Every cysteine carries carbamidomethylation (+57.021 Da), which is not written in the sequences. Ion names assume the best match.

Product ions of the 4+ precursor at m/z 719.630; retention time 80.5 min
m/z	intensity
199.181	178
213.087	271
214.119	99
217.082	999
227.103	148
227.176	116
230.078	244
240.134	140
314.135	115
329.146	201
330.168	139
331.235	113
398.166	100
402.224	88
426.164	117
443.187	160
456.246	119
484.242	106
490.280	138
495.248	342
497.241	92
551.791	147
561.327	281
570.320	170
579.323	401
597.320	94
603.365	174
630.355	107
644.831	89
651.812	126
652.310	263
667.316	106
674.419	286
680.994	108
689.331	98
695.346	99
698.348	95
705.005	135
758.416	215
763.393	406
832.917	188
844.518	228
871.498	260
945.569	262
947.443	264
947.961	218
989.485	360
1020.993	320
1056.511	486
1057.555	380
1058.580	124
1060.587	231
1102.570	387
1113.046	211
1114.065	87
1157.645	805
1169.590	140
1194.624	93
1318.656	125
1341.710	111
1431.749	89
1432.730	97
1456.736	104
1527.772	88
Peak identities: 331.235 = y3; 561.327 = y5; 674.419 = y6; 844.518 = y8; 945.569 = y9; 1060.587 = y10; 1157.645 = y11; 579.323 = y11²⁺; 217.082 = b2; 330.168 = b3; 1318.656 = b12; 1431.749 = b13; 570.320 = y11-H2O²⁺; 240.134 = PAA internal; 314.135 = TPD internal; 484.242 = PDTGL internal; 490.280 = PAAIH internal; 603.365 = PAAIHL internal
Assignment: SEIPAAIHLCPEIWTPDTGLLTEALK (confidence 0.90)
Chemical formula: C130H207N31O40S; Matched intensity: 37%; Bonds covered: 11 of 25; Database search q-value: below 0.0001; Order not shown by the fragments: S1-E2, P4-E12, W14-T15, G19-L20, T22-E23, A24-K26
Looks chimeric with: VNDNVLIAFGGDHADFHWLQNVIER (4+), giving 214.119 = b2; 329.146 = b3; 443.187 = b4; 630.355 = y5; 758.416 = y6; 871.498 = y7; 1341.710 = y10; 1456.736 = y11; 1527.772 = y12

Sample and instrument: Digested with trypsin. Acquired with HCD fragmentation.